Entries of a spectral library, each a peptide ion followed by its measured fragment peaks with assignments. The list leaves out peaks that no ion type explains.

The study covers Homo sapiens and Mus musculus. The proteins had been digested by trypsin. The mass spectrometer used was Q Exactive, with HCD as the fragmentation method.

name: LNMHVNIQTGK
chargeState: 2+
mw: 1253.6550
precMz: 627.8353
mz_array: [147.1126,186.1226,204.1343,211.1085,228.1345,305.1813,415.2317,416.2177,433.2434,448.7532,468.2389,496.2314,546.3196,567.3085,595.3045,660.3663,709.3414,759.4300,896.4899]
intensity_array: [87,22,67,22,90,75,17,28,26,28,39,40,19,23,41,68,45,100,60]
assignment: ["y1","y2-H2O","y2","b2-NH3","b2","y3","y4-H2O","y4-NH3","y4","y8^2","a4","b4","y5","a5","b5","y6","b6","y7","y8"]
Match probability: 99%